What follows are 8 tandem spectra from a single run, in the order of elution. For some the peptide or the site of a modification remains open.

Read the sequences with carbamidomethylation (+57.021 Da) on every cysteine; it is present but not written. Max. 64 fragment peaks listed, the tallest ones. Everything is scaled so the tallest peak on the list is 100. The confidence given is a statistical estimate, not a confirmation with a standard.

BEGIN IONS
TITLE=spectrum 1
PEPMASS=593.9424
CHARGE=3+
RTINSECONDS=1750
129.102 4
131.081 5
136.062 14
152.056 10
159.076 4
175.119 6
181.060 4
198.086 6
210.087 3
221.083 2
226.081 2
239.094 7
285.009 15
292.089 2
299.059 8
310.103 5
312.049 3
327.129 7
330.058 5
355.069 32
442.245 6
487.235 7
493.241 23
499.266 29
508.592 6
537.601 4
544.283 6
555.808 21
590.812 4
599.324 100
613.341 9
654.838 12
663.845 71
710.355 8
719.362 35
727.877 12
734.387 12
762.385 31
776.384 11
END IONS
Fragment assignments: [(175.12, "y1 +R"), (613.34, "y5"), (442.25, "y7 2+ +NR"), (499.27, "y8 2+ +N"), (555.81, "y9 2+ +I"), (599.32, "y10 2+ +S"), (663.85, "y11 2+ +E"), (727.88, "y12 2+ +Q"), (159.08, "b2 +AS"), (590.81, "y10-NH3 2+"), (654.84, "y11-H2O 2+"), (719.36, "y12-NH3 2+"), (762.39, "y13-H3PO4 2+"), (131.08, "a2")]
Likeliest peptide: ASS(+79.97)QESINNRPNNLR
Posterior probability: 0.99
Explained intensity: 63% | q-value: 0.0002 | Source protein: Potassium channel subfamily K member 10 (KCNK10, P57789) | Organism: Homo sapiens | Measured neutral mass: 1778.805 Da

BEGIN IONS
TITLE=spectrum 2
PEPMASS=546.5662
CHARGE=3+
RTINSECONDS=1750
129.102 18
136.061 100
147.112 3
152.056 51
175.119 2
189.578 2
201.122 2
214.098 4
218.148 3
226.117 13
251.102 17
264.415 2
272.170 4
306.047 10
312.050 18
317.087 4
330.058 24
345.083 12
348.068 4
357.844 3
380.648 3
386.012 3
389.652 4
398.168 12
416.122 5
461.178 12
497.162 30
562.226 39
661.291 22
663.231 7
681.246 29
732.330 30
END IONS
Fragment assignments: [(147.11, "y1 +K"), (218.15, "y2 +A"), (461.18, "y3 +Y(+79.97)"), (562.23, "y4 +T"), (661.29, "y5 +V"), (732.33, "y6 +A"), (681.25, "b6"), (389.65, "b7 2+ +P"), (129.10, "y1-H2O"), (201.12, "y2-NH3"), (663.23, "b6-H2O"), (380.65, "b7-H2O 2+"), (416.12, "internal TY(+79.97)A"), (497.16, "internal HDED")]
Likeliest peptide: SPHDEDPQAVTY(+79.97)AK
Posterior probability: 0.99
Explained intensity: 42% | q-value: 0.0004 | Source protein: Leukocyte immunoglobulin-like receptor subfamily B member 4 (LILRB4, Q8NHJ6) | Organism: Homo sapiens | Measured neutral mass: 1636.677 Da

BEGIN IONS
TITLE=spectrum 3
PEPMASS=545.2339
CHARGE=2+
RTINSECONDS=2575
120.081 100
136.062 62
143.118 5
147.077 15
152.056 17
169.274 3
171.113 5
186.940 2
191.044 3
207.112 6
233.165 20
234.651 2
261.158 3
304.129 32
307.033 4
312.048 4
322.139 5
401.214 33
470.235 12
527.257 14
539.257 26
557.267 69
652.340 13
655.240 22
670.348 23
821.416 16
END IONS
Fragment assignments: [(401.21, "y3 +PER"), (655.24, "y5 +SS(+79.97)"), (322.14, "b3 +SSF"), (470.24, "y4-H3PO4"), (557.27, "y5-H3PO4"), (670.35, "y6-H3PO4"), (304.13, "b3-H2O"), (147.08, "a2"), (233.17, "internal FL-CO"), (261.16, "internal FL"), (120.08, "F immonium")]
Likeliest peptide: SSFLSS(+79.97)PER
Posterior probability: 0.95
Explained intensity: 65% | Source protein: C2 domain-containing protein 3 (C2CD3, Q4AC94) | Organism: Homo sapiens | Measured neutral mass: 1088.453 Da

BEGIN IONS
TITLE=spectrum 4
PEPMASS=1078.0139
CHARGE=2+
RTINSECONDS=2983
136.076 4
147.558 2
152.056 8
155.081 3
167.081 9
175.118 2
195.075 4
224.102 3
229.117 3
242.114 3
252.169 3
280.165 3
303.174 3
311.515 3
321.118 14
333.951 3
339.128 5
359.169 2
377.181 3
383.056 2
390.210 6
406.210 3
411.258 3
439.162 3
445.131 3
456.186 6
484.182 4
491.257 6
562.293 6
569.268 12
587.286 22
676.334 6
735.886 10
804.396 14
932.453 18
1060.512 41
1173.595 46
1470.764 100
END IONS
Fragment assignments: [(175.12, "y1 +R"), (303.17, "y2 +Q"), (390.21, "y3 +S"), (491.26, "y4 +T"), (562.29, "y5 +A"), (676.33, "y6 +N"), (804.40, "y7 +Q"), (932.45, "y8 +Q"), (1060.51, "y9 +Q"), (1173.60, "y10 +I"), (1470.76, "y13 +PTV"), (735.89, "y13 2+"), (280.17, "b3-H3PO4"), (587.29, "b6-H3PO4"), (155.08, "internal PG"), (224.10, "internal PGS-H2O"), (242.11, "internal PGS"), (411.26, "internal PTVI"), (136.08, "Y immonium")]
Likeliest peptide: LS(+79.97)PGSYPTVIQQQNATSQR
Posterior probability: 0.75
Could also be: LSPGS(+79.97)YPTVIQQQNATSQR (prob. 0.20)
The peaks do not settle the modification site.
Source protein: Nuclear factor of activated T-cells, cytoplasmic 2 (NFATC2, Q13469) | Organism: Homo sapiens | Measured neutral mass: 2154.013 Da

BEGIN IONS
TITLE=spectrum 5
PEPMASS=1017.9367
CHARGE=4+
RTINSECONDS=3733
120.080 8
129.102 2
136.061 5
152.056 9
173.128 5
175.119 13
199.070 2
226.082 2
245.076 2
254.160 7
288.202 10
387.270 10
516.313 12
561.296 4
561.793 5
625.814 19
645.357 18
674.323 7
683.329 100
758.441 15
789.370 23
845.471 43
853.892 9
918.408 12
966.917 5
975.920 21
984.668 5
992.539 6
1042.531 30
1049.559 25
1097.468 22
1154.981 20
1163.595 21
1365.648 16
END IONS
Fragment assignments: [(175.12, "y1 +R"), (288.20, "y2 +L"), (387.27, "y3 +V"), (516.31, "y4 +E"), (645.36, "y5 +E"), (758.44, "y6 +L"), (845.47, "y7 +S"), (992.54, "y8 +F"), (1049.56, "y9 +G"), (1163.60, "y10 +N"), (254.16, "b2 +RP"), (561.30, "b9 2+"), (625.81, "b10 2+ +E"), (1365.65, "b11 +D"), (683.33, "b11 2+"), (789.37, "b13 2+ +PD"), (853.89, "b14 2+ +E"), (918.41, "b15 2+ +E"), (975.92, "b16 2+ +D"), (1154.98, "b19 2+ +EDN"), (674.32, "b11-H2O 2+"), (966.92, "b16-H2O 2+"), (245.08, "internal ED"), (120.08, "F immonium"), (561.79, "b9 2+ iso1")]
Likeliest peptide: RPWRPEEAVEDPDEEDEDNTS(+79.97)EAENGFSLEEVLR
Posterior probability: 0.60
Could also be: RPWRPEEAVEDPDEEDEDNT(+79.97)SEAENGFSLEEVLR (prob. 0.35)
The peaks do not settle the modification site.
Source protein: CCAAT/enhancer-binding protein zeta (CEBPZ, Q03701) | Organism: Homo sapiens | Measured neutral mass: 4067.718 Da

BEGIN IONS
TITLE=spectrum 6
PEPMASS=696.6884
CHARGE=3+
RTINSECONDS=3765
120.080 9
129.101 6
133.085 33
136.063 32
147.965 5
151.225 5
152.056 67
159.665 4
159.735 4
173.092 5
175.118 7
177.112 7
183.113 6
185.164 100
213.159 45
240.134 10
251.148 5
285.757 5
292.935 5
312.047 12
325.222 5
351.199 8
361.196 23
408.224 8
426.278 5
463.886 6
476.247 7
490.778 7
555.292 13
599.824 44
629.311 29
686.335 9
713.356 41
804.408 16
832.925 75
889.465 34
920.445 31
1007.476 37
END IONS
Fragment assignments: [(351.20, "y3 +GFK"), (408.22, "y4 +G"), (555.29, "y5 +F"), (686.34, "y6 +M"), (920.45, "y8 +PH"), (1007.48, "y9 +S"), (629.31, "y11 2+ +HL"), (713.36, "y13 2+ +PA"), (213.16, "b2 +LV"), (129.10, "y1-H2O"), (804.41, "y15-H3PO4 2+"), (832.93, "y16-H3PO4 2+"), (889.47, "y17-H3PO4 2+"), (185.16, "a2"), (251.15, "internal HL"), (120.08, "F immonium")]
Likeliest peptide: LVIGS(+79.97)LPAHLSPHMFGGFK
Posterior probability: 0.99
Explained intensity: 61% | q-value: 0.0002 | Source protein: E3 ubiquitin-protein ligase ZNRF2 (ZNRF2, Q8NHG8) | Organism: Homo sapiens | Measured neutral mass: 2087.043 Da

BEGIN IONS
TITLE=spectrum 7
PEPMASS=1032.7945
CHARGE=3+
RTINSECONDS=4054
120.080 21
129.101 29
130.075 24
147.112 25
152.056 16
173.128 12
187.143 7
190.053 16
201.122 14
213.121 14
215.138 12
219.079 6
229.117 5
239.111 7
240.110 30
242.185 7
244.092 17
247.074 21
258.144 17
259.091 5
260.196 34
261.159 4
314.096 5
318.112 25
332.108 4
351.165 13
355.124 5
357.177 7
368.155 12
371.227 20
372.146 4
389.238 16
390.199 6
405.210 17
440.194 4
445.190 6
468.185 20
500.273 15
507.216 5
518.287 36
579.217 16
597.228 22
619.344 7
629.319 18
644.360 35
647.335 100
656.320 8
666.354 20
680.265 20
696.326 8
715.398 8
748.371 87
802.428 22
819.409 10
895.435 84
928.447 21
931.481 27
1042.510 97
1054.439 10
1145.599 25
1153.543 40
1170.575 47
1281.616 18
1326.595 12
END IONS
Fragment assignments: [(147.11, "y1 +K"), (260.20, "y2 +L"), (389.24, "y3 +E"), (748.37, "y6 +TEE"), (895.44, "y7 +F"), (1042.51, "y8 +F"), (1170.58, "y9 +Q"), (258.14, "b2 +KE"), (405.21, "b3 +F"), (518.29, "b4 +L"), (647.34, "b5 +E"), (129.10, "y1-H2O"), (242.19, "y2-H2O"), (371.23, "y3-H2O"), (500.27, "y4-H2O"), (1153.54, "y9-NH3"), (1281.62, "y10-NH3"), (629.32, "b5-H2O"), (928.45, "b8-H3PO4"), (619.34, "a5"), (187.14, "internal TL-CO"), (201.12, "internal LD-CO"), (215.14, "internal TL"), (229.12, "internal LD"), (244.09, "internal DQ"), (259.09, "internal EE"), (261.16, "internal FL"), (357.18, "internal LDQ"), (390.20, "internal EFL"), (120.08, "F immonium")]
Likeliest peptide: KEFLEPDS(+79.97)WETLDQQQFFTEEELK
Posterior probability: 0.65
Could also be: KEFLEPDSWET(+79.97)LDQQQFFTEEELK (prob. 0.30)
The peaks do not settle the modification site.
Source protein: Nucleobindin-2 (NUCB2, P80303) | Organism: Homo sapiens | Measured neutral mass: 3095.362 Da

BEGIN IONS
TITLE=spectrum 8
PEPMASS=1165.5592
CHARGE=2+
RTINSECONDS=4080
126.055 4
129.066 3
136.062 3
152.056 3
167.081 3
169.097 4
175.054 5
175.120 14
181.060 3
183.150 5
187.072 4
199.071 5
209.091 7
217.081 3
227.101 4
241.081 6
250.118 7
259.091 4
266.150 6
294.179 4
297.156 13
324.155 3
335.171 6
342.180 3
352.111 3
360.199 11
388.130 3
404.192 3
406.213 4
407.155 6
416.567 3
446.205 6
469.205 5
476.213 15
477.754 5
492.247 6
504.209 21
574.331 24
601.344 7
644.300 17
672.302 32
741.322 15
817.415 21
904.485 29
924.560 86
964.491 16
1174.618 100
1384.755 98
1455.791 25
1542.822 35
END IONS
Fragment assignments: [(175.12, "y1 +R"), (360.20, "y3 +GQ"), (574.33, "y5 +TI"), (817.42, "y8 +GAD"), (964.49, "y9 +F"), (1174.62, "y11 +PL"), (1384.76, "y13 +PI"), (1455.79, "y14 +A"), (1542.82, "y15 +S"), (904.49, "y18 2+ +PPA"), (227.10, "b2 +EP"), (209.09, "b2-H2O"), (129.07, "internal GA"), (169.10, "internal PA"), (187.07, "internal AD"), (199.07, "internal DT-H2O"), (217.08, "internal DT"), (266.15, "internal PPA")]
Likeliest peptide: EPES(+79.97)PPASAPIPLFGADTIGQR
Posterior probability: 0.99
Explained intensity: 57% | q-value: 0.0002 | Source protein: Tetratricopeptide repeat protein 28 (TTC28, Q96AY4) | Organism: Homo sapiens | Measured neutral mass: 2329.104 Da

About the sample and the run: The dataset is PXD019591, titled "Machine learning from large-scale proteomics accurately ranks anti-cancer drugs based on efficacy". Biological source: Homo sapiens. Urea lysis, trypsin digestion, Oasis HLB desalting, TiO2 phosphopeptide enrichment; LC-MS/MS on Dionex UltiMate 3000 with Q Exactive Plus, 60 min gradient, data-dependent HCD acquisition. The sample: material: cancer cell line. Digestion protease: trypsin. Tandem mass spectra were obtained on Q Exactive Plus.